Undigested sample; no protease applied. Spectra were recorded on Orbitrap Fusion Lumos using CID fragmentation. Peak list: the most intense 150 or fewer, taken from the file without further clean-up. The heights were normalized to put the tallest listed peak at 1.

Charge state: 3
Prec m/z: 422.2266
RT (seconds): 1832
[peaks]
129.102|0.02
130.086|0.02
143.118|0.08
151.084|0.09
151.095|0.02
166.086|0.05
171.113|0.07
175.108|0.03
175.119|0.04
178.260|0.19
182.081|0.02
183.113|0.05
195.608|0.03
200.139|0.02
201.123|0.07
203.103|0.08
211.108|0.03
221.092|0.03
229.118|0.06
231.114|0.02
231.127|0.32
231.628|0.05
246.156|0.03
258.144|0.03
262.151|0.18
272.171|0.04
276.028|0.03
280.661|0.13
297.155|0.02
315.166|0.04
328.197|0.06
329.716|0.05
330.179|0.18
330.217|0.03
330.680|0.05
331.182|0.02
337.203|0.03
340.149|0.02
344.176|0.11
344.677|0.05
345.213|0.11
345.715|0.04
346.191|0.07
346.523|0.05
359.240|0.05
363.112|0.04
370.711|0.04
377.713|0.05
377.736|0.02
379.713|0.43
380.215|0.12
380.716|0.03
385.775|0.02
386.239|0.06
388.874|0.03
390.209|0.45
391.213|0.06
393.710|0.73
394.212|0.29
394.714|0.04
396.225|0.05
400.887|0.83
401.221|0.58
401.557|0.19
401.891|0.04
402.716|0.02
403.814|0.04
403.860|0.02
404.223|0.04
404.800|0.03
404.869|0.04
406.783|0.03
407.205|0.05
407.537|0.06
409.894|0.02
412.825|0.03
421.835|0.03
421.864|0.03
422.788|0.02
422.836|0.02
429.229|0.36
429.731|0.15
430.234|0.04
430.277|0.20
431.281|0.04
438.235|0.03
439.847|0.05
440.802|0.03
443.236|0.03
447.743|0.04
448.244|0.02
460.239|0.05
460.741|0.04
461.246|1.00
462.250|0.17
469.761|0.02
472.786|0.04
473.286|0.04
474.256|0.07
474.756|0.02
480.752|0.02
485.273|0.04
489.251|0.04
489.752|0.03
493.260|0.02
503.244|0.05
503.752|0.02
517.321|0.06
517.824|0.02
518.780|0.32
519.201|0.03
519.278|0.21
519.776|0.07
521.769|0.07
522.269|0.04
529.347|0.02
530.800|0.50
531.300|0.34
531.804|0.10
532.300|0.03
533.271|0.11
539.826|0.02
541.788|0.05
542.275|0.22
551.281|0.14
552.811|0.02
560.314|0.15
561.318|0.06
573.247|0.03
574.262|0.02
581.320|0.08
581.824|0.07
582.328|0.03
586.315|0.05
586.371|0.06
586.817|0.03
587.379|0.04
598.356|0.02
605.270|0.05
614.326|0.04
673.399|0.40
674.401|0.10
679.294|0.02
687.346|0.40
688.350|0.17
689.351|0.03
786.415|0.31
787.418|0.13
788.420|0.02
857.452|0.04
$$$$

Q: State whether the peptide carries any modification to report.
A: None to report.

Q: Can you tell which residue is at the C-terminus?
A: Arginine (R)

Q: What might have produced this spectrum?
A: EVPHELVAQSR
Certainty: secure

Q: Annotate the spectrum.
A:
mz,ion
461.246,y4
393.710,b7-H2O++
390.209,y3
687.346,b6-H2O
673.399,y6
429.229,b8-H2O++
518.780,y9++
231.127,y4++
786.415,b7-H2O
394.212,b7-H2O++ 13C
519.278,y9++ 13C
262.151,y2
462.250,y4 13C
688.350,b6-H2O 13C
429.731,b8-H2O++ 13C
560.314,y5
787.418,b7-H2O 13C
280.661,y5++
344.176,b6-H2O++
674.401,y6 13C
143.118,VA-CO internal
171.113,VA internal
346.191,y9+++
519.776,y9++ 13C2
201.123,a2
391.213,y3 13C
328.197,y6-H2O++
229.118,b2
561.318,y5 13C
346.523,y9+++ 13C
344.677,b6-H2O++ 13C
231.628,y4++ 13C
394.714,b7-H2O++ 13C2
430.234,b8-H2O++ 13C2
857.452,b8-H2O
175.119,y1
195.608,y3++
337.203,y6++
438.235,b8++
689.351,b6-H2O 13C2
443.236,y4-H2O
211.108,b2-H2O
493.260,b9-H2O++
788.420,b7-H2O 13C2
574.262,b5-H2O
402.716,b7++